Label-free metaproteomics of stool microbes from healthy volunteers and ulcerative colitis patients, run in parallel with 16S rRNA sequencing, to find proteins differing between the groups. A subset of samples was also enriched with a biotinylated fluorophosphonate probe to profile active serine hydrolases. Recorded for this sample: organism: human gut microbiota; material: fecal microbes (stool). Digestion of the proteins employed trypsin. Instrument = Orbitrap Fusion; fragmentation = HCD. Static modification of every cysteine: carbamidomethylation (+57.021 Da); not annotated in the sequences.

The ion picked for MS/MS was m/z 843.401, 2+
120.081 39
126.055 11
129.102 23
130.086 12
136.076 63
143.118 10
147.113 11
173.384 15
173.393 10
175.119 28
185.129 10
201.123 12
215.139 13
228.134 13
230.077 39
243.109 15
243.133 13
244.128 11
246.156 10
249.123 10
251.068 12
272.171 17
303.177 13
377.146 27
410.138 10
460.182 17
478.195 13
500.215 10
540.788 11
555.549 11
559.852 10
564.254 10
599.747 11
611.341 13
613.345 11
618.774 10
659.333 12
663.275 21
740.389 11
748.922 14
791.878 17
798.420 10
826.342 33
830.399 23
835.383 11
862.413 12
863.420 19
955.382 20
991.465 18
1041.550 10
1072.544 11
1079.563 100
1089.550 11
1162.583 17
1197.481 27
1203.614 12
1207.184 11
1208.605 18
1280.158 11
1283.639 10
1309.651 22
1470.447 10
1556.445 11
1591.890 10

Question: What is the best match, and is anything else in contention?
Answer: NDFTEPEIEHWIR - 99%

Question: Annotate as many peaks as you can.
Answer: 1079.56 [y8]; 120.08 [imm. F]; 230.08 [b2]; 175.12 [y1]; 377.15 [b3]; 1309.65 [y10]; 1208.61 [y9]; 460.18 [b4-18]; 478.20 [b4]; 611.34 [y4]; 740.39 [y5]

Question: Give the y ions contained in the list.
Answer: y1, y4, y5, y8, y9 and y10.